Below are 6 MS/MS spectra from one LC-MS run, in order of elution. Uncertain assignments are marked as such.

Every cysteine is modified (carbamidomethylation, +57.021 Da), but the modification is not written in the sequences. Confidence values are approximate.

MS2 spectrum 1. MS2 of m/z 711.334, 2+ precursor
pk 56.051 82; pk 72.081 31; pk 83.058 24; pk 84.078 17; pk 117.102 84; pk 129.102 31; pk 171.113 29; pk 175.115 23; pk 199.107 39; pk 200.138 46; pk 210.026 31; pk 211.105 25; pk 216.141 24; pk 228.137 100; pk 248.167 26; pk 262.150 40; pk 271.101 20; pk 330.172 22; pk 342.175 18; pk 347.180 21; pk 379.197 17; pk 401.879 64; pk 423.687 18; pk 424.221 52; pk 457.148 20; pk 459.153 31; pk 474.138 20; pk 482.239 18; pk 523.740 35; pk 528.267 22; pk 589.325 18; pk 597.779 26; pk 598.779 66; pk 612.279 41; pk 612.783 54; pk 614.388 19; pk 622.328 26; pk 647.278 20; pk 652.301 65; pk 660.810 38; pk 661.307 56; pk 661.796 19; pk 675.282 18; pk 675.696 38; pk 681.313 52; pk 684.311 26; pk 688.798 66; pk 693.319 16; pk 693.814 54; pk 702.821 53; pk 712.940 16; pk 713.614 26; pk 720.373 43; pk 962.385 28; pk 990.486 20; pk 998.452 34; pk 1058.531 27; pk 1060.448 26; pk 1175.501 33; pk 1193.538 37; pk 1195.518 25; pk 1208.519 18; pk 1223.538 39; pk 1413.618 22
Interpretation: VQNCAQMEVVSR picked at isotope +1 (probable, 90%)
Assignments:
262.150 y2
589.325 y5
720.373 y6
1193.538 y10
661.307 y11 2+
228.137 b2
342.175 b3
1060.448 b9
652.301 y11-H2O 2+
211.105 b2-NH3
200.138 a2
72.081 imm(V)

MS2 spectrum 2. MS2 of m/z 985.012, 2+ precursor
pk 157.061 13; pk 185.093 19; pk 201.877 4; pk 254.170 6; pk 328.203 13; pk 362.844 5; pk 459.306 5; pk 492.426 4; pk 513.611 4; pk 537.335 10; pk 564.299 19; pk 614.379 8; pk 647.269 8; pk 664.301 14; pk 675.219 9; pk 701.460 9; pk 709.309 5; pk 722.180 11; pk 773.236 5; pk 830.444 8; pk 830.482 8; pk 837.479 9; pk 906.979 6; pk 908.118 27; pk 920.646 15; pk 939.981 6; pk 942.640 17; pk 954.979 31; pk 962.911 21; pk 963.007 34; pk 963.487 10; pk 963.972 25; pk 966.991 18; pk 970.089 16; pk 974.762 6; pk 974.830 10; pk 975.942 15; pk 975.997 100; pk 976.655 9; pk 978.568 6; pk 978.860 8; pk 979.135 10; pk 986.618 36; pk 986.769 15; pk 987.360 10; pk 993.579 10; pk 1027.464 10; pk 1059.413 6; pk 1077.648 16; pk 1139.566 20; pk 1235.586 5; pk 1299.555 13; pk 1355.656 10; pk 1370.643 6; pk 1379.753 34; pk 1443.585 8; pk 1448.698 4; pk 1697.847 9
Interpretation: unassigned

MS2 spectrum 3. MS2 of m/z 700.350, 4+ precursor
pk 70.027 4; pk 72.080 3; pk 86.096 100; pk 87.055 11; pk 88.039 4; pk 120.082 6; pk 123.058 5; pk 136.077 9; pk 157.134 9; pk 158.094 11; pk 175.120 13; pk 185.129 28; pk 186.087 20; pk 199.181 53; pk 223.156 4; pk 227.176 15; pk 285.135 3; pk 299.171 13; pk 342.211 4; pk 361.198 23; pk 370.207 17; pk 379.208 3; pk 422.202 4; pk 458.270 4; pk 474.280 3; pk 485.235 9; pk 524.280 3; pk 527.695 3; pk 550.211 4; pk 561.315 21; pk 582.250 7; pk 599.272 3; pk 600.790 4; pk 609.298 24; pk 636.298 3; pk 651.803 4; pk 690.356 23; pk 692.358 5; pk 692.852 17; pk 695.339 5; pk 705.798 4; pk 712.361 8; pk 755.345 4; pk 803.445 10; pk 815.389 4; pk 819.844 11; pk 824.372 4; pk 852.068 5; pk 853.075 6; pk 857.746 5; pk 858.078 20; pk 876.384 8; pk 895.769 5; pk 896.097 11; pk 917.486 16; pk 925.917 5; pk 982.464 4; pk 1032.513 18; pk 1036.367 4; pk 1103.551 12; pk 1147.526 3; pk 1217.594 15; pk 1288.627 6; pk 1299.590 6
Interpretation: IIETLQHIVLNNQ[Deamidated]QDFHDDVSYR (unlikely, 35%) / IIETLQHIVLNNQQ[Deamidated]DFHDDVSYR (unlikely, 30%) / IIETLQHIVLNN[Deamidated]QQDFHDDVSYR (unlikely, 10%) / IIETLQHIVLN[Deamidated]NQQDFHDDVSYR (unlikely, 10%)
Same sequence; the site is what is uncertain.
Assignments, assuming the first:
175.120 y1
524.280 y4
705.798 y11 2+
819.844 y13 2+
876.384 y14 2+
925.917 y15 2+
982.464 y16 2+
858.078 y21 3+
895.769 y22 3+
227.176 b2
158.094 y1-NH3
199.181 a2
379.208 int LQH
72.080 imm(V)
86.096 imm(L/I)
87.055 imm(N)
88.039 imm(D)
120.082 imm(F)
136.077 imm(Y)
896.097 y22 3+ isotope

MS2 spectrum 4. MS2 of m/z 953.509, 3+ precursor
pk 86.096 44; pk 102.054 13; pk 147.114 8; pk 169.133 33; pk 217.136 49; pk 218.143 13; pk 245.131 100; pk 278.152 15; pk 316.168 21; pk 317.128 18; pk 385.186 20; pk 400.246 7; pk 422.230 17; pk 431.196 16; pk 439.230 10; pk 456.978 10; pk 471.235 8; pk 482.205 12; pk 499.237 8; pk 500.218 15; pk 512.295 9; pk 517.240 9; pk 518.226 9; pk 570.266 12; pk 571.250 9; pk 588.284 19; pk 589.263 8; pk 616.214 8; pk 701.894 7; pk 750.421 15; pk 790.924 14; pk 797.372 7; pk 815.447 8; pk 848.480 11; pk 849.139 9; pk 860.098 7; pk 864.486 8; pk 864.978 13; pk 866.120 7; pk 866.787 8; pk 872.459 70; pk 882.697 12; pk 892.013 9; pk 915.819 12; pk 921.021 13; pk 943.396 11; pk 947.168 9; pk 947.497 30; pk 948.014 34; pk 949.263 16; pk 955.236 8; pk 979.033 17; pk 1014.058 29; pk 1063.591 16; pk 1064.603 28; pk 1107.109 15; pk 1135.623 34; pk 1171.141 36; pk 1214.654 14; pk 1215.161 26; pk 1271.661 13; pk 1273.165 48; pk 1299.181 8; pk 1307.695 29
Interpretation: LMAN[Deamidated]SAGSVADLVEVGIRVEGLADVIMK (possible, 60%) / LMANSAGSVADLVEVGIRVEGLADVIMK picked at isotope +1 (unlikely, 30%)
A deamidated peptide is hard to tell from a heavier isotope of the unmodified one.
Assignments, assuming the first:
147.114 y1
278.152 y2
750.421 y14 2+
864.486 y16 2+
921.021 y17 2+
1014.058 y19 2+
1063.591 y20 2+
1107.109 y21 2+
1135.623 y22 2+
1171.141 y23 2+
1214.654 y24 2+
1307.695 y26 2+
245.131 b2
316.168 b3
431.196 b4
518.226 b5
589.263 b6
1299.181 y26-NH3 2+
500.218 b5-H2O
571.250 b6-H2O
217.136 a2
947.497 precursor-H2O 3+
86.096 imm(L/I)
102.054 imm(E)
1215.161 y24 2+ isotope

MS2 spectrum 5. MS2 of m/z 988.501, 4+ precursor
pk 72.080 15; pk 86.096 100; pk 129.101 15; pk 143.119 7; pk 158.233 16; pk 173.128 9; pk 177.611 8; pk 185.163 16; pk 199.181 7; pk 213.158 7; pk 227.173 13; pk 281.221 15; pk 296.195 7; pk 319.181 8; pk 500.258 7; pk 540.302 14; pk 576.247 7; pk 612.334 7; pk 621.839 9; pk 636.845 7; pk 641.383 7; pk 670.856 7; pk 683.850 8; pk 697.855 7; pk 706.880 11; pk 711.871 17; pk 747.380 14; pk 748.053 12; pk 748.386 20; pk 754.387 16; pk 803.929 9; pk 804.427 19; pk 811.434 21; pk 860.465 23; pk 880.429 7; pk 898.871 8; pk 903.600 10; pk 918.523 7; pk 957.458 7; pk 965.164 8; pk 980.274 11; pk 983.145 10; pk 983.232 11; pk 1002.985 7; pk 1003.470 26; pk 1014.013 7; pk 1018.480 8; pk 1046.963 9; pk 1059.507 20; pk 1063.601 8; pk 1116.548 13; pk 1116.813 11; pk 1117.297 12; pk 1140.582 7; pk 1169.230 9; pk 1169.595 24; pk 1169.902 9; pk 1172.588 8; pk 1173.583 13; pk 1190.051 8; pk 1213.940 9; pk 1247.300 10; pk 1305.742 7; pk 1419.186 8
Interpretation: VLVETVHPSMLTDALLLLSCLSQLAHDDGKPMFIW picked at isotope +1 (possible, 45%) / VLVETVHPSMLTDALLLLSCLSQ[Deamidated]LAHDDGKPMFIW (unlikely, 10%)
A deamidated peptide is hard to tell from a heavier isotope of the unmodified one.
Assignments, assuming the first:
1059.507 y18 2+
1172.588 y20 2+
213.158 b2
641.383 b6
711.871 b13 2+
747.380 b14 2+
803.929 b15 2+
860.465 b16 2+
185.163 a2
72.080 imm(V)
86.096 imm(L/I)
804.427 b15 2+ isotope

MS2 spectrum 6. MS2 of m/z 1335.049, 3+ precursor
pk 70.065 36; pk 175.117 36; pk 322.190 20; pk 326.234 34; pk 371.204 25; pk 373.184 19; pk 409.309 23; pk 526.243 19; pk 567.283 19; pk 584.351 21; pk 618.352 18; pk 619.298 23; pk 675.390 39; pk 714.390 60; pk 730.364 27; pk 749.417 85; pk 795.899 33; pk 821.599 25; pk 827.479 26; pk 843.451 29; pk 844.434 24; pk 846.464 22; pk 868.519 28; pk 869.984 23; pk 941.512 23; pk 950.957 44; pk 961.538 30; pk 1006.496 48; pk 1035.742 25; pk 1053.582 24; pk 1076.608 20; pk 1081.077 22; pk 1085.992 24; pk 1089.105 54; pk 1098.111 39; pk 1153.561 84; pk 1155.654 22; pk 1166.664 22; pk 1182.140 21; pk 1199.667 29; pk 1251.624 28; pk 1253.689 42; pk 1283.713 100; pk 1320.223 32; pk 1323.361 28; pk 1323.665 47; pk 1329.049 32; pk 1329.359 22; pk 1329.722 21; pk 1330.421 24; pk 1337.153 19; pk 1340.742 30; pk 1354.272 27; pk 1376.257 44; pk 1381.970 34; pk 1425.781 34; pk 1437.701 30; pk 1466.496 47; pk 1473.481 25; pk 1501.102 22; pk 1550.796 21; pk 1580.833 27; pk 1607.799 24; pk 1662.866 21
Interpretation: APNYRQPIIISIMLQLSQQLSGINAVFYYSTGIFR picked at isotope +1 (likely, 80%)
Assignments:
175.117 y1
322.190 y2
843.451 y7
1006.496 y8
1153.561 y9
1323.665 y11
1437.701 y12
1550.796 y13
1607.799 y14
730.364 b6
1053.582 b9
1166.664 b10
1253.689 b11
749.417 b13 2+
869.984 b15 2+
1098.111 b19 2+
795.899 y14-NH3 2+
618.352 b11-H2O 2+
675.390 b12-NH3 2+
961.538 b17-NH3 2+
1089.105 b19-H2O 2+
1329.049 precursor-NH3 3+
70.065 imm(P)

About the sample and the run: Proteolysis: trypsin. Precursor fragmentation: CID.